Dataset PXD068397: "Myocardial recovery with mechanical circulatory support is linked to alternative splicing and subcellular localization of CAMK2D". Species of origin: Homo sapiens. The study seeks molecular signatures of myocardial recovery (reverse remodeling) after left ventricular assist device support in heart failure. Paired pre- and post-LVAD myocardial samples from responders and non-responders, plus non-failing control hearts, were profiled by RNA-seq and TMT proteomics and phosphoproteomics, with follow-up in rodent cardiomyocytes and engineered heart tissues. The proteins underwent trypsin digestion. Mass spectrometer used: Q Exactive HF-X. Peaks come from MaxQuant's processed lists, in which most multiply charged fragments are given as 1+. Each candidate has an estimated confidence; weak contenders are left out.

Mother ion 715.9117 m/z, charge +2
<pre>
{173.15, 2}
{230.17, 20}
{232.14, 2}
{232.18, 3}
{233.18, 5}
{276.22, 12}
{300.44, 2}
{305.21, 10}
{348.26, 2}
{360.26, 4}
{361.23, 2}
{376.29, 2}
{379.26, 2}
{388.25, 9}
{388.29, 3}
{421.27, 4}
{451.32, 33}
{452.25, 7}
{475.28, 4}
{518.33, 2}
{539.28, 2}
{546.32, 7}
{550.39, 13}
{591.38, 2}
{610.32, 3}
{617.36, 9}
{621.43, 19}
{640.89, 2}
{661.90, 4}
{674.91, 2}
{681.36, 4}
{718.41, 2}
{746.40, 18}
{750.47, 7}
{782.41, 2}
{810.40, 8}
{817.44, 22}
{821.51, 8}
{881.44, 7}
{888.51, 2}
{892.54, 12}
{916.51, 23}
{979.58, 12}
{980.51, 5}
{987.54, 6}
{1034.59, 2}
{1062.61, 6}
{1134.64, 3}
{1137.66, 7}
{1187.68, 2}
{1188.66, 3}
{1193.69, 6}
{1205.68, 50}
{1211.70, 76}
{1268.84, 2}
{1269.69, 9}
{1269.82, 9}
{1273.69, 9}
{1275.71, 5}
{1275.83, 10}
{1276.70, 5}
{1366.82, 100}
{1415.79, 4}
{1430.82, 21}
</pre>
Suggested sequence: (+304.21)-M(+15.99)SAAEAVK(+304.21)
How sure: very high, 99%
PTMs: a TMTpro tag on the N-terminus, oxidation on M1 and a TMTpro tag on K8
Elemental formula: C49[13C]14H109N11[15N]4O19S
Monoisotopic mass: 1429.8096 Da
Precursor mass error: -0.5 ppm
Bonds covered: 7 of 7
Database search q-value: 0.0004
Protein match: Desmoplakin (DSP, P15924)
Position in protein: 2707-2714
Precursor neutral mass: 1429.809 Da
Peak annotations:
451.32  y1+
916.51  b7-CH4SO+
817.44  b6-CH4SO+
1430.82  precursor+
621.43  y3+
746.40  b5-CH4SO+
550.39  y2+
892.54  y6+
979.58  y7+
305.21  tag ion
617.36  b4-CH4SO+
821.51  y5+
810.40  b5+
750.47  y4+
546.32  b3-CH4SO+
881.44  b6+
452.25  b1+
980.51  b7+
475.28  b2-CH4SO+
681.36  b4+
610.32  b3+
539.28  b2+
782.41  a5+